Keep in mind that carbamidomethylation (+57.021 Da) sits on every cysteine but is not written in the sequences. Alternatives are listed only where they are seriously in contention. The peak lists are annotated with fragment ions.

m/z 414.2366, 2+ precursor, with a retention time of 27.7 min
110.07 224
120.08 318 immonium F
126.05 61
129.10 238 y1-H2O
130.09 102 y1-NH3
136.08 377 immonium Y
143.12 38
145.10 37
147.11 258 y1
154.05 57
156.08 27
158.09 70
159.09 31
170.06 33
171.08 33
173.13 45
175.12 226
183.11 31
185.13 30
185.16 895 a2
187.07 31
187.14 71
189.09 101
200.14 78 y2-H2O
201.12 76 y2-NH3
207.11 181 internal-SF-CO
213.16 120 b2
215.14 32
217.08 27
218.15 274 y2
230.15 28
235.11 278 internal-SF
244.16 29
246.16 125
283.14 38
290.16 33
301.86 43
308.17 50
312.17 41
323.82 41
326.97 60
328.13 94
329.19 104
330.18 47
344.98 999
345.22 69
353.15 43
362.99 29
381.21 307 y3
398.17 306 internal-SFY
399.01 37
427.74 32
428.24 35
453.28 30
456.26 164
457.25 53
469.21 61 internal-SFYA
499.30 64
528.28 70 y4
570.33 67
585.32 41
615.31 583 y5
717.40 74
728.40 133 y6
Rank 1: VISFYAK - 99%
Formula: C41H62N8O10 | Calculated mass: 826.4589 Da | Mass error: -0.3 ppm | Matched intensity: 56% | Bonds covered: 6 of 6 | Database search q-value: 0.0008 | Stretches of unproven order: none

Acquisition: Peptides were generated by digestion with trypsin. Data were collected with HCD fragmentation on Q Exactive.